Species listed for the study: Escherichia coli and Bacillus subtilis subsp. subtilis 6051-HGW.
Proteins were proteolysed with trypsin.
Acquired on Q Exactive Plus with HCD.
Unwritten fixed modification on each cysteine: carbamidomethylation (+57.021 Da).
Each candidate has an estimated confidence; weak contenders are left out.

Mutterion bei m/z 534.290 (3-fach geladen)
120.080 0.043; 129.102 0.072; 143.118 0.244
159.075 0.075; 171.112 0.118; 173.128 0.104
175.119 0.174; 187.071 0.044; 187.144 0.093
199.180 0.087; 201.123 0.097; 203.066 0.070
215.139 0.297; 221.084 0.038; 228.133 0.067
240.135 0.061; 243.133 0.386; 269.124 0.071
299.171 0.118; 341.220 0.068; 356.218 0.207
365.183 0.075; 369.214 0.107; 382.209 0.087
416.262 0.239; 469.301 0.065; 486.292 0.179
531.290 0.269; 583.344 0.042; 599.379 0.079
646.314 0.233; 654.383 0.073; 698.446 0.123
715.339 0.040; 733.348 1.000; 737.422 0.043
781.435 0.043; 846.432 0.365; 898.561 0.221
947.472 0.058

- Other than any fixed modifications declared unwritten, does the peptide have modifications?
  The answer is no.

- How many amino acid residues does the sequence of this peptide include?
  Residues: 14.

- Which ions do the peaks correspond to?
  175.119 y1, 416.262 y3, 531.290 y4, 646.314 y5, 733.348 y6, 846.432 y7, 947.472 y8, 243.133 b2, 356.218 b3, 469.301 b4, 583.344 b5, 654.383 b6, 715.339 y6-18, 737.422 b7-18, 215.139 a2, 173.128 internal LS-28, 201.123 internal LS, 203.066 internal SD, 228.133 internal LN, 299.171 internal LNA, 341.220 internal ILN

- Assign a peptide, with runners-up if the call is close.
  IEILNATLSDDQLR
Assignment confidence: firm
Likely interfering peptide: AVSLVLPELK (2+), giving 171.112 b2, 486.292 y4, 599.379 y5, 698.446 y6, 898.561 y8